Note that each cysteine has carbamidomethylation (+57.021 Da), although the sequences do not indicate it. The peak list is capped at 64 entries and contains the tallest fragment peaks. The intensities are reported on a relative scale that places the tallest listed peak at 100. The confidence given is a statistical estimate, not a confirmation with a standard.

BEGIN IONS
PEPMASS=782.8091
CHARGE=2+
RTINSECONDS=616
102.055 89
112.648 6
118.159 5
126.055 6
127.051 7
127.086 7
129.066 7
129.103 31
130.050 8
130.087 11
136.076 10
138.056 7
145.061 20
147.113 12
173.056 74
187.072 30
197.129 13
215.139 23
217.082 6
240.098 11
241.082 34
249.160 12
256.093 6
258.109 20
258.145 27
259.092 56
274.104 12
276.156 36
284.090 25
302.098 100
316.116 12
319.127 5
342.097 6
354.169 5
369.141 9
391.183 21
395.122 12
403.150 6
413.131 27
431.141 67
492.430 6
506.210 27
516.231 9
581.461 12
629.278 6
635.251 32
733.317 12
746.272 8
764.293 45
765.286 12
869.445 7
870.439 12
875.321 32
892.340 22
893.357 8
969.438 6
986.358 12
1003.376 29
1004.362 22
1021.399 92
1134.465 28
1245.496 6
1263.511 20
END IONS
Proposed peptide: DGEQ[Deamidated]IEQEEDDEK
Confidence in the match: 99%
PTMs: deamidation on Q4
Chemical formula: C61H93N15O33
Calculated mass: 1563.6060 Da
Explained intensity: 75%
Precursor neutral mass: 1563.604 Da
Order not fixed by the main ion series: D1-G2, E6-Q7
What each peak is: imm. E at 102.06; y1-H2O at 129.10; y1-NH3 at 130.09; a2 at 145.06; y1 at 147.11; b2 at 173.06; int GE at 187.07; int EQ-H2O at 240.10; int EQ[Deamidated]-H2O at 241.08; int EQ at 258.11; y2-H2O at 258.15; int EQ[Deamidated] at 259.09; a3 at 274.10; y2 at 276.16; b3-H2O at 284.09; b3 at 302.10; int GEQ[Deamidated] at 316.12; y3 at 391.18; b4-H2O at 413.13; b4 at 431.14; y4 at 506.21; y5 at 635.25; y6 at 764.29; y7-NH3 at 875.32; y8-H2O at 1003.38; y8-NH3 at 1004.36; y8 at 1021.40; y10 at 1263.51

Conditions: organism=Homo sapiens. The proteins were cleaved with trypsin. Fragmented using HCD.